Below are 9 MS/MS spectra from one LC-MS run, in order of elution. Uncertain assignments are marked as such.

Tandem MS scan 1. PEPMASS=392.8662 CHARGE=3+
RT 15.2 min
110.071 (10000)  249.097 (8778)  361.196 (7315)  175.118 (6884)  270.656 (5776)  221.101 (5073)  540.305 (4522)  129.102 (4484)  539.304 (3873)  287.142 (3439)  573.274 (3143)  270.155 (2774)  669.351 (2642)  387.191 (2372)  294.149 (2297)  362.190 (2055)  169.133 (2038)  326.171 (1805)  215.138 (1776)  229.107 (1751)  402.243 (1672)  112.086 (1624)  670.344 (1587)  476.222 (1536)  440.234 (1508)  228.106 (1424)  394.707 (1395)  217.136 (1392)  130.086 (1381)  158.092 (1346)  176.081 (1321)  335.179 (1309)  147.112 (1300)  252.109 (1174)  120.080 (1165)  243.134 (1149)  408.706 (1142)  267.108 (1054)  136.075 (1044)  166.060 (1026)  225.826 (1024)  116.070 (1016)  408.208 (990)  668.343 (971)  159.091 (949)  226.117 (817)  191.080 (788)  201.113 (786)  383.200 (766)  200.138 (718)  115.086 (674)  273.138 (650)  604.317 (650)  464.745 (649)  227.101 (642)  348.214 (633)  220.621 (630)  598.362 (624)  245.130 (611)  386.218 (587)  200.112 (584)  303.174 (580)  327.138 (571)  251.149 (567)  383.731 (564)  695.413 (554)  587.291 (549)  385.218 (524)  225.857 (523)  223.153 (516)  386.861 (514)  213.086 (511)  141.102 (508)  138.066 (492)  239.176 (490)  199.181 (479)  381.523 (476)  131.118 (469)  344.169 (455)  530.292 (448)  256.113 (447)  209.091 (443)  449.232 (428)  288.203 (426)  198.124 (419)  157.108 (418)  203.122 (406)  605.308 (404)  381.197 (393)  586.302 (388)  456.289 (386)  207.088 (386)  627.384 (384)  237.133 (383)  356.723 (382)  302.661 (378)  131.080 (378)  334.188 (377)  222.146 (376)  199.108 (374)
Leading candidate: no confident match

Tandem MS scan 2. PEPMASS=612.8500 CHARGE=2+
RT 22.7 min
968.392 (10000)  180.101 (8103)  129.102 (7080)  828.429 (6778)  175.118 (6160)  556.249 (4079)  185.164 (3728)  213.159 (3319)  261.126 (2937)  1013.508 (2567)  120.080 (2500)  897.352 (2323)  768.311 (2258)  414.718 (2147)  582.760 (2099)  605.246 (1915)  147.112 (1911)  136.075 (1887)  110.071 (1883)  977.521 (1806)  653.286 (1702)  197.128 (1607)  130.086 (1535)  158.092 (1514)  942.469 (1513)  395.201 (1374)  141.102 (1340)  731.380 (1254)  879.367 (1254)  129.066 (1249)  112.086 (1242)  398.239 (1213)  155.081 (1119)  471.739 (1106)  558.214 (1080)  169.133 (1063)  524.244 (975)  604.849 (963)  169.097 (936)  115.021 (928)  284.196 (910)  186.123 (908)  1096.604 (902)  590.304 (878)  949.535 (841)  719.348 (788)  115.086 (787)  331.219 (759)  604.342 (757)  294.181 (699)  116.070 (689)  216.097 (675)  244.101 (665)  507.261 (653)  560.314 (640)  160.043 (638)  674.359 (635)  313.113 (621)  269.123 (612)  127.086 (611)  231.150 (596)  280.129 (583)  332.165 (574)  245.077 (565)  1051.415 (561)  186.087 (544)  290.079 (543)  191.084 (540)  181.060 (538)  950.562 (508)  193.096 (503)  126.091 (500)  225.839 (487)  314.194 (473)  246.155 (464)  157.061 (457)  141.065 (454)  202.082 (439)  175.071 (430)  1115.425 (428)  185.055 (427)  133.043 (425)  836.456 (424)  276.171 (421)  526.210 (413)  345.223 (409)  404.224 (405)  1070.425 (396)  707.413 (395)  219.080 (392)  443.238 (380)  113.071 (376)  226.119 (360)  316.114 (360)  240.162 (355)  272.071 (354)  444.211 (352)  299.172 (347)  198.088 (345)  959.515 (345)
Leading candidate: KFLEK[Carbamidomethyl]EVFK - 30%; KFLEKE[Carbamidomethyl]VFK - 10%
Too few site-determining ions to place the modification firmly.
Peak assignments for the first candidate:
ion	m/z
y1-H2O	129.102
immonium F	120.080
y1	147.112
y1-NH3	130.086
precursor-NH3²⁺ M+1	604.849
y8	1096.604
y7	949.535
precursor-NH3²⁺	604.342
y2	294.181
y6	836.456
b2	276.171
y5	707.413

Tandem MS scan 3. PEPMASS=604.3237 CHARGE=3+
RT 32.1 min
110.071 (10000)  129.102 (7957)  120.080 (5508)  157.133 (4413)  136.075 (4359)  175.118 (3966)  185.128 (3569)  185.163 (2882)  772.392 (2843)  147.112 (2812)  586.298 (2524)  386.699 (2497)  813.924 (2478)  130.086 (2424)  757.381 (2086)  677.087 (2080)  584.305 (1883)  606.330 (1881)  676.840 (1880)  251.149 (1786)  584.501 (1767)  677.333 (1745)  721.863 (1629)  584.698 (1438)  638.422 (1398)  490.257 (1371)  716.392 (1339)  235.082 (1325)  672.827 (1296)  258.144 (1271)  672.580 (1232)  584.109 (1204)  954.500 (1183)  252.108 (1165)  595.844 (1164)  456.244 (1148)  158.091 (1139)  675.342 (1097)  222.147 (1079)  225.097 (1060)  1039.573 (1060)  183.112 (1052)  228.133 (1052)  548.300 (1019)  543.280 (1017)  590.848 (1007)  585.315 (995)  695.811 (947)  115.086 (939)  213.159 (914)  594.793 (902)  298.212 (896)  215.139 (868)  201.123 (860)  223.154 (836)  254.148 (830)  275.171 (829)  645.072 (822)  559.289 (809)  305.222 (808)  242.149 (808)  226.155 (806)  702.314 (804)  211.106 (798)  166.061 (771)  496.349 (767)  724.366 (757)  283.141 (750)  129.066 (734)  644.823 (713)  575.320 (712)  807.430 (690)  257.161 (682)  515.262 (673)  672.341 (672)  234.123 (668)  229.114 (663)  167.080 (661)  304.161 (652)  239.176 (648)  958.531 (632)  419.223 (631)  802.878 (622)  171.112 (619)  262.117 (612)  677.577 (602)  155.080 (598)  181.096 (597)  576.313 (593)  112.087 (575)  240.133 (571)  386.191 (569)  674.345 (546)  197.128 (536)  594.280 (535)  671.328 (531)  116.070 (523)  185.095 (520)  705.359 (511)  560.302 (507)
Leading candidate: ALLAGLKQDEPGQAGSQK - 99%
Peak assignments:
ion	m/z
y1-H2O	129.102
a2	157.133
b2	185.128
y8	772.392
y1	147.112
y8²⁺	386.699
y16²⁺	813.924
y1-NH3	130.086
y15²⁺	757.381
y14²⁺	721.863
y5	490.257
y2-NH3	258.144
y7	675.342
b10	1039.573
b3	298.212
y2	275.171
internal-LAG	242.149
internal-PGQ	283.141
y2-H2O	257.161
y4	419.223
b11-NH3²⁺	560.302

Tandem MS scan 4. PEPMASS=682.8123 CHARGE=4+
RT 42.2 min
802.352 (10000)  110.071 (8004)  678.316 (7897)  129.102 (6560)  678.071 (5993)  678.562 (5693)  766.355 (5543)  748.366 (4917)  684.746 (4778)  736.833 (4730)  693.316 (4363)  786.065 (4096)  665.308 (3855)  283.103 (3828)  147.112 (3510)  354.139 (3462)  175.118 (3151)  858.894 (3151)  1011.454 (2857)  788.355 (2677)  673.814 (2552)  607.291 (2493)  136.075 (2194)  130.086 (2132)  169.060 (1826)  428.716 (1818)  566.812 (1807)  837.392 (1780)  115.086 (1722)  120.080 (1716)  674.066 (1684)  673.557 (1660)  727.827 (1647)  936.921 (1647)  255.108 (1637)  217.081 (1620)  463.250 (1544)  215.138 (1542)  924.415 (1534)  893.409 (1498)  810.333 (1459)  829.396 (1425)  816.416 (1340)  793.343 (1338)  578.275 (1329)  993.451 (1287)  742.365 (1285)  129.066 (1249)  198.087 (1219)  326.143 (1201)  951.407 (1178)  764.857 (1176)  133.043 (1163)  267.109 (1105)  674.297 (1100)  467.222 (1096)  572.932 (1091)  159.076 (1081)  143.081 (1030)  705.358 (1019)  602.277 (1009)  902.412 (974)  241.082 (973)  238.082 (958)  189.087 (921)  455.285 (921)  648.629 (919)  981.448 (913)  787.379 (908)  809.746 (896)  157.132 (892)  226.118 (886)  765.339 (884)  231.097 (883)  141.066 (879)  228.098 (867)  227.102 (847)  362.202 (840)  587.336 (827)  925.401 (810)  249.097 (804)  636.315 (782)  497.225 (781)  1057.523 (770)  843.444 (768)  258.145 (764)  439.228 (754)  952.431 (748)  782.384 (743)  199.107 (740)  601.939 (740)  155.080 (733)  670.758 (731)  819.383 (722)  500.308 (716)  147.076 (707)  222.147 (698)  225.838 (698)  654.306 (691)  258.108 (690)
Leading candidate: ELARRDDIEDGDSMISSATSDTGSAK via the M+1 peak - 99%
Peak assignments:
ion	m/z
b14²⁺	802.352
y1-H2O	129.102
y8	766.355
b13²⁺	736.833
b12²⁺	693.316
y7	665.308
y1	147.112
b15²⁺	858.894
y11	1011.454
b10²⁺	607.291
y1-NH3	130.086
b7²⁺	428.716
y9	837.392
b13-H2O²⁺	727.827
b17-H2O²⁺	936.921
internal-DT	217.081
y5	463.250
a2	215.138
y10	924.415
b16-H2O²⁺	893.409
b14-H2O²⁺	793.343
y6	578.275
y11-H2O	993.451
b15³⁺	572.932
internal-SA	159.076
b16³⁺ M+1	602.277
b16²⁺	902.412
internal-TS	189.087
b18²⁺	981.448
internal-SA-H2O	141.066
y4	362.202
y11-H2O²⁺	497.225
b16³⁺	601.939
y9-H2O	819.383

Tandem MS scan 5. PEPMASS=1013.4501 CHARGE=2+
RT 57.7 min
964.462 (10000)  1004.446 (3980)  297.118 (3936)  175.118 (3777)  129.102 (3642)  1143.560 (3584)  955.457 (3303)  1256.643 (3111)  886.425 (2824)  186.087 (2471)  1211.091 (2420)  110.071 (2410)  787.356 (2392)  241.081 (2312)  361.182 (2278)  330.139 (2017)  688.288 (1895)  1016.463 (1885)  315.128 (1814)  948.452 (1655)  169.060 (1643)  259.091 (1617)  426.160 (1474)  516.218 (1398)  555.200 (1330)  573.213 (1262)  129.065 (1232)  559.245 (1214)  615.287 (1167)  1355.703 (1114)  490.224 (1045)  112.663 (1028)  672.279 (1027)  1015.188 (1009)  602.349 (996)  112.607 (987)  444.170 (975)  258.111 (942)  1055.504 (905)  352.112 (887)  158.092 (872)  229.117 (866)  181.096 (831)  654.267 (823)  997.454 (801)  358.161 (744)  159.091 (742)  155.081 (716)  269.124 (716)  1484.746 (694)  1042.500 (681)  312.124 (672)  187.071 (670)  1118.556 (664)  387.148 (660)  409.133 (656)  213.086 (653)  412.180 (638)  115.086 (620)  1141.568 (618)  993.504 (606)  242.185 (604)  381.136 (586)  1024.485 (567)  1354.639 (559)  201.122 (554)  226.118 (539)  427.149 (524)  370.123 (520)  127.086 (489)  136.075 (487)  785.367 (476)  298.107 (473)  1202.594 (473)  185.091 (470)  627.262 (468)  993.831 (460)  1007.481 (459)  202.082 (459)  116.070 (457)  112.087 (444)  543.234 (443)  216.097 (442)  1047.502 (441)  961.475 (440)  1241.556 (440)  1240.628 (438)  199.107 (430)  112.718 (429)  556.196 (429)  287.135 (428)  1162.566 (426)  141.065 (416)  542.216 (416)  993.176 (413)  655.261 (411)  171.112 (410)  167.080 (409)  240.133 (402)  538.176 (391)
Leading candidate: EGQEEVLKEVVES[Phospho]EGER - 99%
Peak assignments:
ion	m/z
precursor-H3PO4²⁺	964.462
precursor-H2O²⁺	1004.446
b3-H2O	297.118
y1	175.118
y10-H3PO4	1143.560
y11-H3PO4	1256.643
y8-H3PO4	886.425
internal-GQ	186.087
y7-H3PO4	787.356
internal-EE-H2O	241.081
y3	361.182
y6-H3PO4	688.288
b3	315.128
b2-H2O	169.060
internal-EE	259.091
b4-H2O	426.160
b5-H2O	555.200
b5	573.213
y5-H3PO4	559.245
y12-H3PO4	1355.703
y4	490.224
b6	672.279
b4	444.170
y1-NH3	158.092
internal-EV	229.117
b6-H2O	654.267
internal-EEV	358.161
y13-H3PO4	1484.746
b9	1042.500
b2	187.071
internal-QEE	387.148
b10	1141.568
internal-LK	242.185
b9-H2O	1024.485
internal-EV-CO	201.122
b4-NH3	427.149
b7	785.367
immonium R-NH3	112.087
b11	1240.628
a3	287.135

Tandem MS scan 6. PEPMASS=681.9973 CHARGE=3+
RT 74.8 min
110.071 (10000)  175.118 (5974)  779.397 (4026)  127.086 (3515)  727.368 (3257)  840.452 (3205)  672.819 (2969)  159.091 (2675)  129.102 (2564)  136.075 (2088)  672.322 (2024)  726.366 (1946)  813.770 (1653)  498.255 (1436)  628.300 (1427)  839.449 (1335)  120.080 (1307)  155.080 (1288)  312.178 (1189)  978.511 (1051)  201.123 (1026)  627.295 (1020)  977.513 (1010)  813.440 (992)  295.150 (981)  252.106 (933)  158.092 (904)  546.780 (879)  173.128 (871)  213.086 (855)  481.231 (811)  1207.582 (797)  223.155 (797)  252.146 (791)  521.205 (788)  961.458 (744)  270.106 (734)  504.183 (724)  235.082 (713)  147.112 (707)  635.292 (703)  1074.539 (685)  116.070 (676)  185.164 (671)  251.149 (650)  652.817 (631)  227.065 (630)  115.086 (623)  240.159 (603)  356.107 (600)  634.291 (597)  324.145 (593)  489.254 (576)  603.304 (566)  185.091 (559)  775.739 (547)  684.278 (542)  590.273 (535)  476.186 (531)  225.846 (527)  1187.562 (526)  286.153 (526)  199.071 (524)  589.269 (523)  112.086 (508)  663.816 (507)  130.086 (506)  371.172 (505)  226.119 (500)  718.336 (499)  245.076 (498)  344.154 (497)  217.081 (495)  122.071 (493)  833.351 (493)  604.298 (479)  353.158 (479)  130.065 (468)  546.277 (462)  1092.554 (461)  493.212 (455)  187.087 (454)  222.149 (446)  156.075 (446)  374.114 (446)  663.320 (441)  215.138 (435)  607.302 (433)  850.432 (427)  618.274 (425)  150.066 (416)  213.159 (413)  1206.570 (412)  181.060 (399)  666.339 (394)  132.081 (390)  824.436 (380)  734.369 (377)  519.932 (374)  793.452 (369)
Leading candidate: EDELPSWIIKDDAEVER - 99%
Peak assignments:
ion	m/z
y1	175.118
y13²⁺	779.397
immonium W	159.091
y1-NH3	158.092
y8²⁺	481.231
y8	961.458
y9	1074.539
b2-H2O	227.065
b3-H2O	356.107
y5	603.304
y2-H2O	286.153
immonium R-NH3	112.086
internal-PSW	371.172
y6	718.336
b2	245.076
a2	217.081
y7	833.351
internal-PSW-H2O	353.158
b3	374.114

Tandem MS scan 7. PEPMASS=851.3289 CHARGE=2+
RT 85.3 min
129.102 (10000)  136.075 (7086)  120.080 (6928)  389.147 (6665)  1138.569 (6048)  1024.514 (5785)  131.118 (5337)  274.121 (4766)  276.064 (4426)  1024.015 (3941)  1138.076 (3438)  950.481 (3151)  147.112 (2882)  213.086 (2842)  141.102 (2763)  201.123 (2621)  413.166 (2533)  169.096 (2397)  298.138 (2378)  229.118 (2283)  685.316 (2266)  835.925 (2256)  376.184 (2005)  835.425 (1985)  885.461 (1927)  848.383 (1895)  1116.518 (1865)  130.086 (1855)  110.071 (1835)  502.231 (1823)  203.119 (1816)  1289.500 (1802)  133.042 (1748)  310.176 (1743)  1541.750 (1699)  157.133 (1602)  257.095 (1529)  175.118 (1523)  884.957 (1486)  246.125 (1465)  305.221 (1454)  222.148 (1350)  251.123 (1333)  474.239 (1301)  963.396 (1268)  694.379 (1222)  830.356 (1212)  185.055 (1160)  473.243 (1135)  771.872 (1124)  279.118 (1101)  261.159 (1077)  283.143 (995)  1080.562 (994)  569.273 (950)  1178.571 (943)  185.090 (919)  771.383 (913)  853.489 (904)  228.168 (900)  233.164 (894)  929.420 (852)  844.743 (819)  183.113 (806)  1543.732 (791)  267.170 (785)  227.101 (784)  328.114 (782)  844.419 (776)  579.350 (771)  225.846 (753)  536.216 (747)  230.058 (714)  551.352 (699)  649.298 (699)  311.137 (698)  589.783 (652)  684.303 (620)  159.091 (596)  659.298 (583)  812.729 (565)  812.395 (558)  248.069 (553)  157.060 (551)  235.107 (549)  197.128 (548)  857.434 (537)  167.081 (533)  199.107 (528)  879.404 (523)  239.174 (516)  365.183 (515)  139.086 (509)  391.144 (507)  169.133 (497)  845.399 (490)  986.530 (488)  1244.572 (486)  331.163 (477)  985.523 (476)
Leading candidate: PAEDPDDYDDGFSMK - 90%
Peak assignments:
ion	m/z
y1-H2O	129.102
immonium Y	136.075
immonium F	120.080
y1	147.112
a2	141.102
b4	413.166
b2	169.096
b3	298.138
y1-NH3	130.086
y11	1289.500
y5	569.273
y6	684.303
y3	365.183

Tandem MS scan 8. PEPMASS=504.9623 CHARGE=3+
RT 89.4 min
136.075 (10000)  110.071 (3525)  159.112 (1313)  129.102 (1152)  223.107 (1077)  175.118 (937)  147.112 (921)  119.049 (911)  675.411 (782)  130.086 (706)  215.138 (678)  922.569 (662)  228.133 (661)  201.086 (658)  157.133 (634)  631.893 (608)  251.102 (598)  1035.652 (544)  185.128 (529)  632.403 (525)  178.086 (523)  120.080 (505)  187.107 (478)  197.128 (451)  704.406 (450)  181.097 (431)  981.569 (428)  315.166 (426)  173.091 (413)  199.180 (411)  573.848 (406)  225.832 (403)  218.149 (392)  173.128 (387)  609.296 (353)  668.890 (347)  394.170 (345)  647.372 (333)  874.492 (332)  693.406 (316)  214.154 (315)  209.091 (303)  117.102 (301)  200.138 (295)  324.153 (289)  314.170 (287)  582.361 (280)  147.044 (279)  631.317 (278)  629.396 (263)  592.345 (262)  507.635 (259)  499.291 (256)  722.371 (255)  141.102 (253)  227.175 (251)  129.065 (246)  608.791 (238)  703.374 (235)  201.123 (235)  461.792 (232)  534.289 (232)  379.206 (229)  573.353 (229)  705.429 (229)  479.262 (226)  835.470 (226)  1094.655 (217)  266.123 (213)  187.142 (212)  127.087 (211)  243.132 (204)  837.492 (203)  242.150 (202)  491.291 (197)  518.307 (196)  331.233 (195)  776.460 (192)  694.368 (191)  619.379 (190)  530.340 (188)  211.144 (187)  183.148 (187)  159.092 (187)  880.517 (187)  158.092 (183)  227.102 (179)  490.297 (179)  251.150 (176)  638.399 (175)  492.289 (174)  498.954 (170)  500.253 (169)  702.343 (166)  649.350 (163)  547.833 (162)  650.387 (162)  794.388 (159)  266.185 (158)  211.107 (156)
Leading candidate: YSVQLLT[Dehydrated]PANLLAK - 85%
Peak assignments:
ion	m/z
immonium Y	136.075
y1-H2O	129.102
a2	223.107
y1	147.112
y13²⁺	675.411
y1-NH3	130.086
y9	922.569
y12²⁺	631.893
b2	251.102
y10	1035.652
internal-SVQ	315.166
y11-NH3²⁺	573.848
y2	218.149
y2-H2O	200.138
y11²⁺	582.361
y6	629.396
precursor-NH3³⁺	499.291
y2-NH3	201.123
y9²⁺	461.792
y11-H2O²⁺	573.353
y3	331.233

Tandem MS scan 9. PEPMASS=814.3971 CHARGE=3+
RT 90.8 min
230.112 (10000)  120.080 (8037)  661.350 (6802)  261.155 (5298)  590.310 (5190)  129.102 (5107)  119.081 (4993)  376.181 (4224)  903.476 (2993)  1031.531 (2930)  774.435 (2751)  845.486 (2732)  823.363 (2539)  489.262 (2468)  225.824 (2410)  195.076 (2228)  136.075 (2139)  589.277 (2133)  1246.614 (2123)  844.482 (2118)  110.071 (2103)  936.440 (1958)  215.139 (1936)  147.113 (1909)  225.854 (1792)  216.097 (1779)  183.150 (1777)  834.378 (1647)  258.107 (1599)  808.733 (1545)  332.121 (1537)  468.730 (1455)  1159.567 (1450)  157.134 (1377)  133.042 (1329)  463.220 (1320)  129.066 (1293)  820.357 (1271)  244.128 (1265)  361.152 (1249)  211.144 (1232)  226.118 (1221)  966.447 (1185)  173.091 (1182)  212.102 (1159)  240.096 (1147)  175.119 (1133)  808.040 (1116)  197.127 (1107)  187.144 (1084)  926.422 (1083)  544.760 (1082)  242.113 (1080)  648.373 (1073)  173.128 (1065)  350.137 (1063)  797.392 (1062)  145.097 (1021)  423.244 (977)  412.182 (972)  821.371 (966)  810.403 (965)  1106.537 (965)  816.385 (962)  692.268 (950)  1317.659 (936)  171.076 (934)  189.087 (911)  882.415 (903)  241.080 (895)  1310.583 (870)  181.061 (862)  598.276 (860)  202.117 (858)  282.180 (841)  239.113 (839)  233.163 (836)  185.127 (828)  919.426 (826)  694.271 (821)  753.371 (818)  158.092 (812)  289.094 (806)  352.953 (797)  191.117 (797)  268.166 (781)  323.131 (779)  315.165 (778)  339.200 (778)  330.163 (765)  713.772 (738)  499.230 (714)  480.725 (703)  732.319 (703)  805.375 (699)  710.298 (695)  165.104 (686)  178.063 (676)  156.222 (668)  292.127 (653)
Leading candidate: TQMN[Deamidated]SFLLSTASQQEIATLDNK - 95%
Peak assignments:
ion	m/z
b2	230.112
immonium F	120.080
y6	661.350
y2	261.155
y5	590.310
y1-H2O	129.102
y3	376.181
y8	903.476
y9	1031.531
y7	774.435
b7	823.363
y4	489.262
y11	1246.614
b8	936.440
internal-TL	215.139
y1	147.113
internal-SQ	216.097
internal-QE	258.107
internal-IA-CO	157.134
internal-N[Deamidated]SFL	463.220
y2-NH3	244.128
b3	361.152
internal-TA	173.091
b2-H2O	212.102
internal-QE-H2O	240.096
internal-TL-H2O	197.127
internal-TL-CO	187.144
internal-TA-CO	145.097
y20²⁺	1106.537
b6-H2O	692.268
y12	1317.659
internal-ST-H2O	171.076
internal-ST	189.087
a2	202.117
internal-IA	185.127
b8-NH3	919.426
y14²⁺	753.371
internal-TLD	330.163

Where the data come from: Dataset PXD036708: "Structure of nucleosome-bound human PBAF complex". The biological material was derived from Homo sapiens. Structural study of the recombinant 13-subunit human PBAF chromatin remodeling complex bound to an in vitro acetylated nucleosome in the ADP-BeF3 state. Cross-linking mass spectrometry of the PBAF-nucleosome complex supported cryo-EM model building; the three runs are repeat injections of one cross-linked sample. The sample: strain: Expi293F; material: purified recombinant PBAF complex bound to acetylated nucleosome; treatment: DSS cross-linking with ADP-BeF3. The proteins were cleaved with trypsin. Which instrument and fragmentation? Q Exactive and HCD.